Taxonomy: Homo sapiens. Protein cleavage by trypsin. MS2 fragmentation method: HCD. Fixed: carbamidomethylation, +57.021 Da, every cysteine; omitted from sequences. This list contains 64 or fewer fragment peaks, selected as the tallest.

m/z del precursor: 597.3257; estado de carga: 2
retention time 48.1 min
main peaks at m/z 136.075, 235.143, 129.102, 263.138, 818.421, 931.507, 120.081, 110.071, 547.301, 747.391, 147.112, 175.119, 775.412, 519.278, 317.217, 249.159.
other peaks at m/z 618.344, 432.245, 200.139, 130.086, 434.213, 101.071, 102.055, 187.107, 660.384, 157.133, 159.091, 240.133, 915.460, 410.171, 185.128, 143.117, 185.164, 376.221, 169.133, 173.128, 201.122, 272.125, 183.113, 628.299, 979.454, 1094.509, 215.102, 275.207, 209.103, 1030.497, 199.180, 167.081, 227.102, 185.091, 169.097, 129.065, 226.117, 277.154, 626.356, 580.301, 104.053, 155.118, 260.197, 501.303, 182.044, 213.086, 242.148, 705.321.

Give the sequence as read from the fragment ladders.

The precursor appears at m/z 597.3257 with charge 2+; its neutral mass is 1192.637 Da.

y series (read from the C-terminus; start 19.018, water plus a proton):
y1 147.112: +128.094 = K
y2 260.197: +113.085 = L/I
y3 317.217: +57.020 = G
y4 432.245: +115.028 = possibly D
y5 519.278: +87.033 = S
y6 618.344: +99.066 = V
y7 747.391: +129.047 = E
y8 818.421: +71.030 = A
y9 931.507: +113.086 = L/I
Last y ion to MH+: 262.14 = possibly V + Y (order not shown)

b ions, from the N-terminus, starting at a proton (1.007):
b2 263.138: +262.131 = possibly V + Y (order not shown)
b3 376.221: +113.083 = L/I

From these steps alone: [262.131]LAEVS[115.028]GLK. Mass does not tell L from I, so L stands for either.

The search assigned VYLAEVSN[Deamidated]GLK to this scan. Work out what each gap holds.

VY accounts for the 262.131 gap (calc. 262.132).
N[Deamidated] accounts for the 115.028 gap (calc. 115.027).
Calculated mass 1192.634 Da; observed 1192.637 Da.

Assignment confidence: very strong
Fragment ions:
102.055: imm E
129.102: y1-H2O
130.086: y1-NH3
136.075: imm Y
147.112: y1
157.133: LA-CO internal
169.097: VS-H2O internal
185.128: LA internal
187.107: VS internal
235.143: a2
249.159: YL-CO internal
260.197: y2
263.138: b2
277.154: YL internal
317.217: y3
376.221: b3
432.245: y4
519.278: y5
618.344: y6
747.391: y7
818.421: y8
931.507: y9
1030.497: b10-NH3